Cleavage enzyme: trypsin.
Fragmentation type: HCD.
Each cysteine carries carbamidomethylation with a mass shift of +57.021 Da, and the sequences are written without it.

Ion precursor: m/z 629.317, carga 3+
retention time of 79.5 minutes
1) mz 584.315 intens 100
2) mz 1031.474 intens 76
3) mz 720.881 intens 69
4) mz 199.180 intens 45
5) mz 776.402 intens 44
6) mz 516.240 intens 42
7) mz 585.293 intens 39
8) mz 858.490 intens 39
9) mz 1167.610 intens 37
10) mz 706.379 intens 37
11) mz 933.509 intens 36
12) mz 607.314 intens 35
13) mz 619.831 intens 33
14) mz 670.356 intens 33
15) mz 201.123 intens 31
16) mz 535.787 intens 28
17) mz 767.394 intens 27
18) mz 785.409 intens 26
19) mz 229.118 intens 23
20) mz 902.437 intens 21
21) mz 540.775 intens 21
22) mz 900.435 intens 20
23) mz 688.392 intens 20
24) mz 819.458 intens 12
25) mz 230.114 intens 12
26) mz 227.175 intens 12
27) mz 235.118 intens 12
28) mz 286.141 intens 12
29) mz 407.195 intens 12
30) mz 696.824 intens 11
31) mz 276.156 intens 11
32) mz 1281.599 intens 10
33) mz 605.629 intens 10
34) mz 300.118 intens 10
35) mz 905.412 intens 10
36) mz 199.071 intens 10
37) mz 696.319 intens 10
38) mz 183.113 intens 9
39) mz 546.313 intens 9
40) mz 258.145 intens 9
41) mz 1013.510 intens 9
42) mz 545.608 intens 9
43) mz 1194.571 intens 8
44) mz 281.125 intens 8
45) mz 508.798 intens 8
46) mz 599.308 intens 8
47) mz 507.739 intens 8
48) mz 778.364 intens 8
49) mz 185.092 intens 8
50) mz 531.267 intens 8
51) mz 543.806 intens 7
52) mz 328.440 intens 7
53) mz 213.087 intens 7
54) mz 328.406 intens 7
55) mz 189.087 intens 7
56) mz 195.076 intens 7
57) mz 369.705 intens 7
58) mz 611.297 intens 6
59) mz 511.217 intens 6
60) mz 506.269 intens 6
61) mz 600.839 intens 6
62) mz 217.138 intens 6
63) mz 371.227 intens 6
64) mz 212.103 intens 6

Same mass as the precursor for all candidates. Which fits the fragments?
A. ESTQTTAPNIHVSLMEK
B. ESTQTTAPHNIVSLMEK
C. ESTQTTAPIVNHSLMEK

Answer: B
The b and y ions that match come to 10 for A, 12 for B and 9 for C.

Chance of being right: 0.99
Peak annotations: {"y10 2+": 584.315, "y13 2+": 720.881, "y14-NH3 2+": 776.402, "y10": 1167.610, "y6": 706.379, "y8": 933.509, "y5": 607.314, "y11 2+": 619.831, "y12 2+": 670.356, "internal SL": 201.123, "y9 2+": 535.787, "y7": 819.458, "internal TQ": 230.114, "internal PH": 235.118, "y3": 407.195, "y2": 276.156, "b3-H2O": 300.118, "b2-H2O": 199.071, "internal SL-H2O": 183.113, "y2-H2O": 258.145, "a2": 189.087, "internal TQ-H2O": 212.103}